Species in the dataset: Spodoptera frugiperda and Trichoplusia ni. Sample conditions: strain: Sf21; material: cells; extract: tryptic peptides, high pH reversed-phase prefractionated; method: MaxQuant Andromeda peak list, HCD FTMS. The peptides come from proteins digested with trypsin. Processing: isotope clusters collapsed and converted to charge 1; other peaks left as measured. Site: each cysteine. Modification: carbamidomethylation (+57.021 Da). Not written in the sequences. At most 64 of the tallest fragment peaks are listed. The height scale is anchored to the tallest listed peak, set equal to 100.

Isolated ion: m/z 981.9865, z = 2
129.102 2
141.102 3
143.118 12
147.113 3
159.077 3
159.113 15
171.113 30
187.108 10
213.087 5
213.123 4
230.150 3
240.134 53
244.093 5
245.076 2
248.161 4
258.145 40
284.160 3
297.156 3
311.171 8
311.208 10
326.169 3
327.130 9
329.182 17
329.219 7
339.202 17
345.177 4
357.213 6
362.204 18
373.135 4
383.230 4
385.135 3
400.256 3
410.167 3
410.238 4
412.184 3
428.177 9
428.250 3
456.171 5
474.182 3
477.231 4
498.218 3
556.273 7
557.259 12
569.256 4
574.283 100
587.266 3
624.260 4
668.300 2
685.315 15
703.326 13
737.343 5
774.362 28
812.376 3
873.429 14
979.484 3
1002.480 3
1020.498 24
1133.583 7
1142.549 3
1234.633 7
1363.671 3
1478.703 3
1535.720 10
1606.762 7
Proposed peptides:
1. VASVAGDETIFVAEPDNTK, confident
Mods: none
Elemental formula: C85H135N21O32
Calculated monoisotopic mass: 1961.9582 Da
Error: +0.1 ppm
Bonds covered: 17 of 18
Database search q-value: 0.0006
Explained peaks:
147.113  y1
248.161  y2
362.204  y3
477.231  y4
574.283  y5
703.326  y6
774.362  y7
873.429  y8
1020.498  y9
1133.583  y10
1234.633  y11
1363.671  y12
1478.703  y13
1535.720  y14
1606.762  y15
171.113  b2
258.145  b3
357.213  b4
428.250  b5
129.102  y1-H2O
345.177  y3-NH3
556.273  y5-H2O
557.259  y5-NH3
685.315  y6-H2O
1002.480  y9-H2O
240.134  b3-H2O
339.202  b4-H2O
410.238  b5-H2O
812.376  b9-H2O
143.118  a2
230.150  a3
329.219  a4
400.256  a5
159.077  int AS
159.113  int SV-CO
187.108  int SV
213.087  int PD
244.093  int AGD
245.076  int DE
327.130  int PDN
329.182  int ASVA
373.135  int AGDE
428.177  int PDNT
456.171  int EPDN